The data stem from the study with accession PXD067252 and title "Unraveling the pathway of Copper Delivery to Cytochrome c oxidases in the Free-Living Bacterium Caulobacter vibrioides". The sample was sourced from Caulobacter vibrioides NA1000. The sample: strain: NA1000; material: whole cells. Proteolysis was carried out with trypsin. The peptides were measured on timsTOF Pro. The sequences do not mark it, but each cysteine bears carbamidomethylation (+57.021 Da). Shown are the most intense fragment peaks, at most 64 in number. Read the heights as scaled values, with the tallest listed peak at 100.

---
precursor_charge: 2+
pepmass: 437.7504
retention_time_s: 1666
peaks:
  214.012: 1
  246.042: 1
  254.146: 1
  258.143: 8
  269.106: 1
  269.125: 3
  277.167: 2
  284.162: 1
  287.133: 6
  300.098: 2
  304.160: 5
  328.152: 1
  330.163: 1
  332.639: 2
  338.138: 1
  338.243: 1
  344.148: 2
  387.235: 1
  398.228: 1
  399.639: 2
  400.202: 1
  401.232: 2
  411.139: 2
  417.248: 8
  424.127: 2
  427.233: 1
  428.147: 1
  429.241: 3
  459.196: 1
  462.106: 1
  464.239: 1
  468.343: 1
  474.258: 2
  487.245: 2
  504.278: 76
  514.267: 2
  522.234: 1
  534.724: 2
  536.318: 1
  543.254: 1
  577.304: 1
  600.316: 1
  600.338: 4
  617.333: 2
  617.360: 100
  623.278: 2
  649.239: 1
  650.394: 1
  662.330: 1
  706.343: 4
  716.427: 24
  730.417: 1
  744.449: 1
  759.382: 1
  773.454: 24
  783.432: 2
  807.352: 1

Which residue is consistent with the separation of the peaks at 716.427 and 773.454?
With a residue mass of 57.021, glycine (G) matches the gap of 57.027.

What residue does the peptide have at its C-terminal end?
Arginine, written R.

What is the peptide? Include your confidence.
1. TGVLSIER (0.99)

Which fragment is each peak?
m/z 258.143: b(3)
m/z 287.133: y(2)-NH3
m/z 304.160: y(2)
m/z 330.163: int SIE
m/z 387.235: y(7)(2+)
m/z 417.248: y(3)
m/z 429.241: prec-NH3(2+)
m/z 487.245: y(4)-NH3
m/z 504.278: y(4)
m/z 600.338: y(5)-NH3
m/z 617.360: y(5)
m/z 716.427: y(6)
m/z 773.454: y(7)

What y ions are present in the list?
y2, y3, y4, y5, y6 and y7.